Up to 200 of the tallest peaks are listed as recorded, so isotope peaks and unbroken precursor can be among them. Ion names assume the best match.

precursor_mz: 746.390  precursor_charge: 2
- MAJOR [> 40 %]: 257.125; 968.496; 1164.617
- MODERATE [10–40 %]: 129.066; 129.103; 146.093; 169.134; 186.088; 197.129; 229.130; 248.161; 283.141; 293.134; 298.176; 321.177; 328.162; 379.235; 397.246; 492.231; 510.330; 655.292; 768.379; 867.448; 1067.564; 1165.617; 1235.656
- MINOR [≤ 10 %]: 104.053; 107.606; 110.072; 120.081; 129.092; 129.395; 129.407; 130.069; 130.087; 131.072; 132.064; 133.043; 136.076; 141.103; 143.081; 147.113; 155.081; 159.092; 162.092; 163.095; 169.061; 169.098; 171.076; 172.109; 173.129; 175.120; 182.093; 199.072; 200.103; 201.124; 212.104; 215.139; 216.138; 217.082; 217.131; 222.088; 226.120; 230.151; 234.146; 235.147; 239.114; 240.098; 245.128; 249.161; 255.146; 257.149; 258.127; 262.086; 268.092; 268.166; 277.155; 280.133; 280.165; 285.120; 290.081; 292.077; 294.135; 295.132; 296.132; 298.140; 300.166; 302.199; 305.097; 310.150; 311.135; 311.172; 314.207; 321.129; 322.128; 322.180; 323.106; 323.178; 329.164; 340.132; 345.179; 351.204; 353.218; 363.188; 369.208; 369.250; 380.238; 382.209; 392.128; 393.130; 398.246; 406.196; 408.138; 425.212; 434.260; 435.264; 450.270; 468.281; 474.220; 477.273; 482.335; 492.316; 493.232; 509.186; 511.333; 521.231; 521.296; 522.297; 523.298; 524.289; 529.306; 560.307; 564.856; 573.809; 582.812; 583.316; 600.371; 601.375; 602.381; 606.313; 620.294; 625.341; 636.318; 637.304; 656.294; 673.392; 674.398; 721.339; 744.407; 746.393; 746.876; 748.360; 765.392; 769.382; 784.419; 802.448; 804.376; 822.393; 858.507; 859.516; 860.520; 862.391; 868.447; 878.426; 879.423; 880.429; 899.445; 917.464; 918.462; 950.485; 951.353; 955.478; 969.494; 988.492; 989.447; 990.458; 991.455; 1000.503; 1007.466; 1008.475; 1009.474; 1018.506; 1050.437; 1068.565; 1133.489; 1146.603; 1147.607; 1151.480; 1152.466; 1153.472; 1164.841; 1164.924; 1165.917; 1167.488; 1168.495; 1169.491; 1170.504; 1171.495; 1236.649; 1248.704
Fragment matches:
492.231: y4
655.292: y5
768.379: y6
867.448: y7
968.496: y8
1067.564: y9
1164.617: y10
582.812: y10(2+)
1235.656: y11
129.066: b2
257.125: b3
328.162: b4
425.212: b5
524.289: b6
474.220: y4-18
950.485: y8-18
1146.603: y10-18
573.809: y10-18(2+)
239.114: b3-18
240.098: b3-17
310.150: b4-18
311.135: b4-17
229.130: a3
300.166: a4
746.393: p(2+)
141.103: internal AP-28
169.098: internal AP
169.134: internal PV-28
172.109: internal QA-28
173.129: internal VT-28
186.088: internal GQ
197.129: internal PV
199.072: internal DT-18
200.103: internal QA
201.124: internal VT
217.082: internal DT
249.161: internal IY-28
268.166: internal APV
277.155: internal IY
280.165: internal PVT-18
298.176: internal PVT
314.207: internal TVI
345.179: internal KDT
397.246: internal PVTV
477.273: internal TVIY
510.330: internal PVTVI
673.392: internal PVTVIY
136.076: immonium Y
258.127: b3 13C
329.164: b4 13C
398.246: internal PVTV 13C
493.232: y4 13C
511.333: internal PVTVI 13C
583.316: y10(2+) 13C
656.294: y5 13C
674.398: internal PVTVIY 13C
769.382: y6 13C
868.447: y7 13C
969.494: y8 13C
1068.565: y9 13C
1147.607: y10-18 13C
1165.617: y10 13C
1236.649: y11 13C
Possible sequences:
#1 AGQAPVTVIYKDTE, probability 0.99
Bonds covered: 9 of 13; Neutral mass: 1490.765 Da

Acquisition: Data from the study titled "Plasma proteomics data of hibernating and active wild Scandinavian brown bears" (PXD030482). This sample is of Ursus arctos arctos origin. Recorded for this sample: material: blood plasma (EDTA); extract: 50K MWCO filter permeate. Digestion of the proteins employed trypsin. The spectra come from Q Exactive HF, and fragmentation was by HCD.